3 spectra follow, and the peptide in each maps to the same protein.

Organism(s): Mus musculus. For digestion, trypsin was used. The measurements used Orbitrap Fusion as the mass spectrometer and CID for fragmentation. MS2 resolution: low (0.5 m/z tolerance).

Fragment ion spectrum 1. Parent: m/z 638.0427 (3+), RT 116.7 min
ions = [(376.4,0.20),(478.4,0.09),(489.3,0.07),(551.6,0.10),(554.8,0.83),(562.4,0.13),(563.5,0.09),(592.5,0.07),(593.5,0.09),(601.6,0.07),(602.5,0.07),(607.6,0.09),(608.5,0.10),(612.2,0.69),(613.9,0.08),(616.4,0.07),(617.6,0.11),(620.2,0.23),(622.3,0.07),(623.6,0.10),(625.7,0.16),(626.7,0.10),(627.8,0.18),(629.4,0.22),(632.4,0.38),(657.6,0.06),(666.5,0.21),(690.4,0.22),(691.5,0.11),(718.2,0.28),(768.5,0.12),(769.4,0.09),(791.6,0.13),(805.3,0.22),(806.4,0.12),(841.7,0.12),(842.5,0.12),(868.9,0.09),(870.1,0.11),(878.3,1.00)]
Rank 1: (tmt)-TFPDDK(tmt)NFLK(tmt) 0.95
Annotated peaks:
376.4: y1
489.3: y2
554.8: y5(2+)
612.2: y6(2+)
718.2: y8(2+)
791.6: y9(2+)
478.4: b2
690.4: b4
805.3: b5
632.4: parent-H2O(3+)
691.5: b4 13C
806.4: b5 13C

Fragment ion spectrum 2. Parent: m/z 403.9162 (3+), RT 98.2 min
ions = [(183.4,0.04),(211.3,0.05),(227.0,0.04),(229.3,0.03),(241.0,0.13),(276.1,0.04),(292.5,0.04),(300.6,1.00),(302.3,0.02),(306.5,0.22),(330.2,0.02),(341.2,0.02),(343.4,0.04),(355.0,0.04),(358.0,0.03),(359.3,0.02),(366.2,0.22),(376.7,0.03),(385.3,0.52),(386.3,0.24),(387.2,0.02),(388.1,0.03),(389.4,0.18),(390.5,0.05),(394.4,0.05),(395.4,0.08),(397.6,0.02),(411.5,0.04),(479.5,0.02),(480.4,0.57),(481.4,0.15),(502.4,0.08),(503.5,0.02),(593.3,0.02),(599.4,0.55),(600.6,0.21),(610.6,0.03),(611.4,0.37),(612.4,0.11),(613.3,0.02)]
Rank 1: (tmt)-LHMPLLTR 0.98
Annotated peaks:
389.4: y3
502.4: y4
599.4: y5
300.6: y5(2+)
366.2: y6(2+)
343.4: b1
480.4: b2
241.0: b2(2+)
611.4: b3
306.5: b3(2+)
411.5: b5(2+)
390.5: y3 13C
481.4: b2 13C
503.5: y4 13C
600.6: y5 13C
612.4: b3 13C

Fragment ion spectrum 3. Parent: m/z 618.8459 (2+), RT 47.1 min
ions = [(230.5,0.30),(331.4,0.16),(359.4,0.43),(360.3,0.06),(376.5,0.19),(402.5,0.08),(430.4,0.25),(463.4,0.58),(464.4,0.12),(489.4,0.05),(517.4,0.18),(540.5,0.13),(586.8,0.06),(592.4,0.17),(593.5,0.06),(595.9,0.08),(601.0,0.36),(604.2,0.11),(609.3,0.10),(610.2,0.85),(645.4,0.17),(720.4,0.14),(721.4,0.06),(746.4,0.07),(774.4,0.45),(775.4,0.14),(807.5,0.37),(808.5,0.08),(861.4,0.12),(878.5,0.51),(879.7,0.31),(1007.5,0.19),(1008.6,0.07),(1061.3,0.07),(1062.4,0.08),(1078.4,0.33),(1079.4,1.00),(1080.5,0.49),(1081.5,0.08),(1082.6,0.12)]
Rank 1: (tmt)-EASQESK(tmt) 0.99
Annotated peaks:
376.5: y1
463.4: y2
592.4: y3
720.4: y4
807.5: y5
878.5: y6
359.4: b1
430.4: b2
517.4: b3
645.4: b4
774.4: b5
861.4: b6
331.4: a1
402.5: a2
489.4: a3
746.4: a5
610.2: parent-H2O(2+)
360.3: b1 13C
464.4: y2 13C
593.5: y3 13C
721.4: y4 13C
775.4: b5 13C
808.5: y5 13C
879.7: y6 13C

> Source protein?
Neuropilin-2 (Nrp2, O35375).

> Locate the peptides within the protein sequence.
LHMPLLTR (398-405), TFPDDKNFLK (679-688), EASQESK (735-741).

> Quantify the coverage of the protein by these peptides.
That is 25 of 931 residues, so 3%.